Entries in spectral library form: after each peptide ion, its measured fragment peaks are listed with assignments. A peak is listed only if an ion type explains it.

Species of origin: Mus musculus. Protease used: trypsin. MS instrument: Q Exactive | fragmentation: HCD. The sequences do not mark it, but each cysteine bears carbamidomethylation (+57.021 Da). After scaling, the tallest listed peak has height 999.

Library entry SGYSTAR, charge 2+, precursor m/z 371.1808
60.045 : 273 "a1" / 74.061 : 43 "imm T"
112.087 : 33 "imm R-NH3" / 117.066 : 195 "a2"
136.076 : 999 "imm Y" / 145.061 : 193 "b2"
158.093 : 76 "y1-NH3" / 175.119 : 225 "y1"
246.157 : 37 "y2" / 299.154 : 30 "y5^2+"
347.205 : 100 "y3" / 434.237 : 472 "y4"
597.300 : 139 "y5" / 654.323 : 76 "y6"
How sure: 99%

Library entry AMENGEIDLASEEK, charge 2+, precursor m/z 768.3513
129.103 : 645 "y1-H2O" / 130.087 : 233 "y1-NH3"
147.113 : 230 "y1" / 175.090 : 999 "a2"
203.085 : 882 "b2" / 226.083 : 138 "int EN-H2O"
244.093 : 178 "int EN" / 259.094 : 101 "int EE"
261.090 : 129 "int ME" / 332.129 : 197 "b3"
342.204 : 95 "int IDL" / 492.232 : 275 "y4"
563.272 : 368 "y5" / 676.348 : 237 "y6"
759.839 : 121 "prec-NH3^2+" / 791.382 : 584 "y7"
904.459 : 532 "y8" / 1090.535 : 418 "y10"
1204.579 : 379 "y11" / 1316.583 : 182 "y12-NH3"
1333.590 : 197 "y12"
How sure: 99%

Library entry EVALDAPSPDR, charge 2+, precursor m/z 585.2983
84.045 : 181 "imm E-H2O" / 86.097 : 999 "imm L/I"
88.040 : 89 "imm D" / 102.055 : 210 "a1"
112.088 : 52 "imm R-NH3" / 175.119 : 345 "y1"
201.124 : 254 "a2" / 211.107 : 46 "b2-H2O"
229.118 : 176 "b2" / 282.145 : 67 "b3-H2O"
290.148 : 56 "y2" / 300.156 : 157 "b3"
571.290 : 200 "y5" / 624.309 : 84 "y6-H2O"
642.324 : 157 "y6" / 757.350 : 165 "y7"
870.421 : 70 "y8" / 941.466 : 104 "y9"
How sure: 99%